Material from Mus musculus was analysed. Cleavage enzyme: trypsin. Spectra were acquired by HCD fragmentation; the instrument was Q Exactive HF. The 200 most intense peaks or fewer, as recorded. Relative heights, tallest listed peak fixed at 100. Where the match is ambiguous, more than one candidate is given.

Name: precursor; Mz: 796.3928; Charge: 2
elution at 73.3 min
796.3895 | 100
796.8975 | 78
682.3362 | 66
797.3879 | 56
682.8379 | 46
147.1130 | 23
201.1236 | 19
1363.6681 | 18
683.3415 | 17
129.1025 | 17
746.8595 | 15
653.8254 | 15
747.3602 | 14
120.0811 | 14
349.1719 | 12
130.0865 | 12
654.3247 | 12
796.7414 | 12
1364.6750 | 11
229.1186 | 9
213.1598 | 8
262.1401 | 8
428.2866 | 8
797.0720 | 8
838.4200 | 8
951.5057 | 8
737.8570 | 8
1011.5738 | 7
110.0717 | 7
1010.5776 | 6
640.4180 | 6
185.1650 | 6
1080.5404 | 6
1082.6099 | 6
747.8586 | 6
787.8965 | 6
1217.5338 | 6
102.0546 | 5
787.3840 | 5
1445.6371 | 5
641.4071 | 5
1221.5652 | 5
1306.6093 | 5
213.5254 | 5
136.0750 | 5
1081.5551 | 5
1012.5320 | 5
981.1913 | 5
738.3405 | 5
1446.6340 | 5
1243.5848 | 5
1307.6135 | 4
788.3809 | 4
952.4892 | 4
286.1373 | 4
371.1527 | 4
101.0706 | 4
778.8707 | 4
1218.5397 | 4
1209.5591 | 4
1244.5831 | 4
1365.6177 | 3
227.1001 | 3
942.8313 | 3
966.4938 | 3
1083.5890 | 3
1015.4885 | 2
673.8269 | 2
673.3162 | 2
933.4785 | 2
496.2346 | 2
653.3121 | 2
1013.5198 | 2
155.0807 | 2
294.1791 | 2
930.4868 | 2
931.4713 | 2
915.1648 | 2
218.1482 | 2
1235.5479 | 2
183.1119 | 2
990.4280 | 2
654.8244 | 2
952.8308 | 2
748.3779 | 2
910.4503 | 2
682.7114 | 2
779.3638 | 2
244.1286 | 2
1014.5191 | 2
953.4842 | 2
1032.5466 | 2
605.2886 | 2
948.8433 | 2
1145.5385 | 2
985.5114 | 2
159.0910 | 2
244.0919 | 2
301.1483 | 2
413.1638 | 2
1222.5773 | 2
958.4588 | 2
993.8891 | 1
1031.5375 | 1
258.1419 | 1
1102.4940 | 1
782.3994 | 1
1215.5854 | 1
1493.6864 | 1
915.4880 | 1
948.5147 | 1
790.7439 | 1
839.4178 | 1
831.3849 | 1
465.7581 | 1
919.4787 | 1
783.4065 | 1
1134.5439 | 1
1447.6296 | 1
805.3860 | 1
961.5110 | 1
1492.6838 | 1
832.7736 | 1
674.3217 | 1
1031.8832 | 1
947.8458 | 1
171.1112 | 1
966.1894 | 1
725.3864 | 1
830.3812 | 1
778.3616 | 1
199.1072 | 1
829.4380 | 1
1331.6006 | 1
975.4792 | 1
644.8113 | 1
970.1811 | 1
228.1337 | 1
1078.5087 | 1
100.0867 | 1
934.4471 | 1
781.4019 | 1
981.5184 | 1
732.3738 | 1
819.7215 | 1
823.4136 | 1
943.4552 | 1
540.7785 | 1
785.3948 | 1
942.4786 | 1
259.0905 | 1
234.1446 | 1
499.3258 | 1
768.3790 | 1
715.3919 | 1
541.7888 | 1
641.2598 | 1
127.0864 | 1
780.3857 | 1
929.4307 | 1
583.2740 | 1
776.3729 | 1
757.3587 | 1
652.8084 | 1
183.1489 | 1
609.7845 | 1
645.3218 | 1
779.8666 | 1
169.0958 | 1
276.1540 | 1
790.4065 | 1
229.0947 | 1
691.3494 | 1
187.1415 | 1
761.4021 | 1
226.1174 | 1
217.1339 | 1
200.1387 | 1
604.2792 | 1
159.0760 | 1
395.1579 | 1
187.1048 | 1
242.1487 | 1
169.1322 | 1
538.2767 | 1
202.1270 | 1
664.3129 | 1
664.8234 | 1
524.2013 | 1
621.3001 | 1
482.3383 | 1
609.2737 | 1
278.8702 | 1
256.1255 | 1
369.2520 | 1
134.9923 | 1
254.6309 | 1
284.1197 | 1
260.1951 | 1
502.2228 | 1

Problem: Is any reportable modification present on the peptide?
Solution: None to report.

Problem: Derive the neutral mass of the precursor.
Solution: The calculation (m/z − 1.00728) × 2 returns 1590.771 Da.

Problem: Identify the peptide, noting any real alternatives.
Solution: VEGPEEIRWFSDK
Est. probability: 99%

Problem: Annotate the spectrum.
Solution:
| m/z | ion |
|---|---|
| 796.39 | precursor^2 |
| 796.90 | precursor^2+i |
| 682.34 | y11^2 |
| 682.84 | y11^2+i |
| 147.11 | y1 |
| 201.12 | a2 |
| 1363.67 | y11 |
| 683.34 | y11^2+2i |
| 129.10 | y1-H2O |
| 746.86 | y12^2 |
| 653.83 | y10^2 |
| 747.36 | y12^2+i |
| 120.08 | F immonium |
| 349.17 | y3 |
| 130.09 | y1-NH3 |
| 654.32 | y10^2+i |
| 1364.68 | y11+i |
| 229.12 | b2 |
| 262.14 | y2 |
| 838.42 | y6 |
| 951.51 | y7 |
| 737.86 | y12-H2O^2 |
| 1080.54 | y8 |
| 747.86 | y12^2+2i |
| 102.05 | E immonium |
| 787.38 | precursor-H2O^2 |
| 738.34 | y12-NH3^2 |
| 286.14 | b3 |
| 673.83 | y11-NH3^2 |
| 496.23 | y4 |
| 155.08 | internal-GP |
| 654.82 | y10^2+2i |
| 244.13 | y2-H2O |
| 159.09 | W immonium |
| 413.16 | internal-EGPE |
| 258.14 | a3 |
| 839.42 | y6+i |
| 540.78 | y8^2 |
| 259.09 | internal-EE |
| 127.09 | internal-GP-CO |
| 202.13 | a2+i |
| 664.31 | y5-H2O |

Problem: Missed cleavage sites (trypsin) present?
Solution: After R8; 1 in total.

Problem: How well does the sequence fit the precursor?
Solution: Expected m/z 796.3912; deviation +2.0 ppm.

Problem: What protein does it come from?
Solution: Citramalyl-CoA lyase, mitochondrial (Clybl, Q8R4N0), residues 136 to 148.